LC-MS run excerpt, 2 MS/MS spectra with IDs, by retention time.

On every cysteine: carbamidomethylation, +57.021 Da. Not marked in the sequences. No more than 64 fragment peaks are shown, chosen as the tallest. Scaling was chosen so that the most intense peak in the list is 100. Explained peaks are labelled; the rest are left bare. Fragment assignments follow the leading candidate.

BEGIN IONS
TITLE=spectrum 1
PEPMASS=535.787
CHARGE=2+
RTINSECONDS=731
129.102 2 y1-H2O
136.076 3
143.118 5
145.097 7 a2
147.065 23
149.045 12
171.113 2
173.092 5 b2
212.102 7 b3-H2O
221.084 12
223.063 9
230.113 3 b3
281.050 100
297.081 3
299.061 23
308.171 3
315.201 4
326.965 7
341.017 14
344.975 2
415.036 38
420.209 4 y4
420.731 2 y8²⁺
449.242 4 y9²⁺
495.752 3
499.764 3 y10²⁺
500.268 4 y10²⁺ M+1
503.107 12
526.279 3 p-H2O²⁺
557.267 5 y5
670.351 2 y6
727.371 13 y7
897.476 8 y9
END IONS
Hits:
* ATGIGLHSGEK isolated at M+1 (firm)
Mods: none; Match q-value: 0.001; Order not shown by the fragments: S8-K11

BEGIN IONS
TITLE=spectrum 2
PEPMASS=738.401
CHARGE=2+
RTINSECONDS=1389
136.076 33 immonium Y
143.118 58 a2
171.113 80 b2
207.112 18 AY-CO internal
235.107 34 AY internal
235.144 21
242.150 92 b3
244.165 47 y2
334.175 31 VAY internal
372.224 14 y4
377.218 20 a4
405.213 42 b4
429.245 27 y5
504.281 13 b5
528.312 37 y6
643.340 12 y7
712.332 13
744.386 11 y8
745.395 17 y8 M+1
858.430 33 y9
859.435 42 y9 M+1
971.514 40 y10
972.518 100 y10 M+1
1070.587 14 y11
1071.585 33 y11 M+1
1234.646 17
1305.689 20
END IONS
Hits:
* AVAYVLNTDVGGAPK isolated at M+1 (firm)
Mods: none; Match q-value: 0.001; Order not shown by the fragments: A1-V2, G12-A13, P14-K15

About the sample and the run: Metaproteomic analysis of biological traces recovered from historical garments to identify proteins from humans, microbes and other organisms. Thirteen textile samples were analysed. Conditions of this sample: material: biological traces on historical clothing; extract: SDS-PAGE single band, trypsin digest. Digestion of the proteins employed trypsin. Analysis was carried out on Orbitrap Astral.